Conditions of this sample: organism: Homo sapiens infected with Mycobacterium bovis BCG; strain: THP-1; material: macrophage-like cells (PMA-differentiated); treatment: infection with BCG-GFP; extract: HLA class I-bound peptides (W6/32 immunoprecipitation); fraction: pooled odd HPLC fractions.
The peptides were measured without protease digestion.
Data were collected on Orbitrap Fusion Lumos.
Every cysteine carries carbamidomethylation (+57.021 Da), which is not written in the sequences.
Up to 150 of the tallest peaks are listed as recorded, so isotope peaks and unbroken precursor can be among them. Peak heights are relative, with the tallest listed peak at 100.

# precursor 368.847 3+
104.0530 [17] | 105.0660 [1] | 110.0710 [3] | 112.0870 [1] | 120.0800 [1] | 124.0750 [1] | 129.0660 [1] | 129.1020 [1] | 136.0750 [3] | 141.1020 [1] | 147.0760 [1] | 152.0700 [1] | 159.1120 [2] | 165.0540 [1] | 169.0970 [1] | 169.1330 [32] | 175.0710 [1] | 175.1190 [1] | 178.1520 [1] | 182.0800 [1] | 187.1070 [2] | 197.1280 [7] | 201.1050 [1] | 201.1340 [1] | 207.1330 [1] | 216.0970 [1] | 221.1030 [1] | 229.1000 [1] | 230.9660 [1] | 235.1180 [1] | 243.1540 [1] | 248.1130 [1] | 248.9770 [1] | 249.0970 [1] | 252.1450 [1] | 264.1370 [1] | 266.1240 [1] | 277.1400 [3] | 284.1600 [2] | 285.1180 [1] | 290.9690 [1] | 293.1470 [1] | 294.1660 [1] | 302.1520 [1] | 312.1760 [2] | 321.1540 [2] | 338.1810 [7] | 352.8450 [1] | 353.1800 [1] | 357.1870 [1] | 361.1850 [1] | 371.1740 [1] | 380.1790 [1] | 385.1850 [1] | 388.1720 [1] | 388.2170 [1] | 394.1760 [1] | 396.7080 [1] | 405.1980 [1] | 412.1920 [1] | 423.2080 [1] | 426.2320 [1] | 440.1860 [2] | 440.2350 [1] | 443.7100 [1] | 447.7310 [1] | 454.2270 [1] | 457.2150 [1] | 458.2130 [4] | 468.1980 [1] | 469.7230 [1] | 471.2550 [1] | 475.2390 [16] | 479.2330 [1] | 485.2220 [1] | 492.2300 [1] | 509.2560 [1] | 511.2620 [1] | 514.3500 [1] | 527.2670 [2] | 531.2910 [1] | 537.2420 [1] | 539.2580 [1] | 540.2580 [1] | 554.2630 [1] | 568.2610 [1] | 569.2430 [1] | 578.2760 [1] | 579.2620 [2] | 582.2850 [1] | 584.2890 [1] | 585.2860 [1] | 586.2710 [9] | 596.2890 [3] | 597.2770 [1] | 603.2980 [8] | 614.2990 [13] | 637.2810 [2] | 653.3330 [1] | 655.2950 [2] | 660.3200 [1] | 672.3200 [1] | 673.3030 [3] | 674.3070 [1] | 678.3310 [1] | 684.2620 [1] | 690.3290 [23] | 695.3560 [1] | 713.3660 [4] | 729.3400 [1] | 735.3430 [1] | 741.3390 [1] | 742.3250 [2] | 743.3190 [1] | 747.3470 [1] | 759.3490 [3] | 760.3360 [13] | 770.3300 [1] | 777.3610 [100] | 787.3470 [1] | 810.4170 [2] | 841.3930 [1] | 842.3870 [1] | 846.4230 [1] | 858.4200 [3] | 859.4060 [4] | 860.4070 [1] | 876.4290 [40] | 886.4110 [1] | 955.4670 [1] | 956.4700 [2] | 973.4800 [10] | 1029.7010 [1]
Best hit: MPVSSQHRY 0.99
Modified residues: none | Matched intensity: 80% | Cleavages seen: 8 of 8 | Order not shown by the fragments: none
Peak identities: 182.08 [y1], 338.18 [y2], 475.24 [y3], 603.30 [y4], 302.15 [y4++], 690.33 [y5], 777.36 [y6], 876.43 [y7], 973.48 [y8], 229.10 [b2], 321.15 [y2-NH3], 458.21 [y3-NH3], 585.29 [y4-H2O], 586.27 [y4-NH3], 672.32 [y5-H2O], 673.30 [y5-NH3], 759.35 [y6-H2O], 760.34 [y6-NH3], 380.18 [y6-H2O++], 858.42 [y7-H2O], 859.41 [y7-NH3], 955.47 [y8-H2O], 201.11 [a2], 147.08 [internal-SS-CO], 159.11 [internal-VS-CO], 169.10 [internal-VS-H2O], 169.13 [internal-PV-CO], 175.07 [internal-SS], 187.11 [internal-VS], 197.13 [internal-PV], 216.10 [internal-SQ], 266.12 [internal-QH], 284.16 [internal-PVS], 294.17 [internal-HR], 440.19 [internal-SSQH], 509.26 [internal-SQHR], 104.05 [immonium M], 110.07 [immonium H], 112.09 [immonium R-NH3], 136.08 [immonium Y], 674.31 [y5-NH3 iso1], 860.41 [y7-NH3 iso1]